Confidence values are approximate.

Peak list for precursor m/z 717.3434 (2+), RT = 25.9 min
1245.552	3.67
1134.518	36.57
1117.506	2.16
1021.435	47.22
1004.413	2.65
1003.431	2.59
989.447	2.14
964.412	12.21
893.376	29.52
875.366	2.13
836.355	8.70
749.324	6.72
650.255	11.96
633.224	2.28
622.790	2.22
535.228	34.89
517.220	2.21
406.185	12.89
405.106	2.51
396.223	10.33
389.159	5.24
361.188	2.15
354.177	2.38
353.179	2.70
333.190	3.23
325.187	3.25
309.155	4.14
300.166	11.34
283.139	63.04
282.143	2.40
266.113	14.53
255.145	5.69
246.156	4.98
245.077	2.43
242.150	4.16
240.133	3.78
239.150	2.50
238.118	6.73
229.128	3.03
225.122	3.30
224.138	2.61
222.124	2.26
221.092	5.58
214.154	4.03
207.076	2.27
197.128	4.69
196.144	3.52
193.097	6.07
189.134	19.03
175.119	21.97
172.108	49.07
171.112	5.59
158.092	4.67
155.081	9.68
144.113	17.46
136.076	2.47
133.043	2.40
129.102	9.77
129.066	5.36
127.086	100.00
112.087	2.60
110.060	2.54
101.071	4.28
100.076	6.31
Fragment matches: 101.071 = immonium Q | 112.087 = immonium R-NH3 | 129.066 = internal-GA | 133.043 = immonium C(cam) | 144.113 = a1 | 158.092 = y1-NH3 | 171.112 = internal-LG | 172.108 = b1 | 175.119 = y1 | 214.154 = internal-QL-CO | 229.128 = y2-NH3 | 242.150 = internal-QL | 245.077 = internal-DE | 246.156 = y2 | 283.139 = b2-NH3 | 300.166 = b2 | 389.159 = y3-NH3 | 396.223 = b3-NH3 | 405.106 = internal-DEC(+57.02) | 406.185 = y3 | 517.220 = y4-H2O | 535.228 = y4 | 622.790 = y12-H2O^2 | 633.224 = y5-NH3 | 650.255 = y5 | 749.324 = y6 | 836.355 = y7 | 875.366 = y8-H2O | 893.376 = y8 | 964.412 = y9 | 1003.431 = y10-H2O | 1004.413 = y10-NH3 | 1021.435 = y10 | 1134.518 = y11 | 1245.552 = y12-NH3
Leading candidate: (+43.01)-KQLGAGSVDEC(+57.02)AR, probability 0.85
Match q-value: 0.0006
From protein: Plasminogen (PLG, A0ABM5DNG9)
Residues: 61-73
Species: Vicugna pacos
Observed mass: 1432.672 Da
Residues whose order the peaks leave open: none

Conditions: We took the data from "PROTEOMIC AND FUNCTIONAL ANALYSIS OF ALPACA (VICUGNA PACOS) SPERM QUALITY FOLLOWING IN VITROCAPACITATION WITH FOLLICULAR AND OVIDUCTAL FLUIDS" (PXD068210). The biological material was derived from Vicugna pacos. The sample: material: follicular fluid; time: preovulatory (7-9 mm follicles). Protease: trypsin. Instrument: Q Exactive (fragmentation by HCD).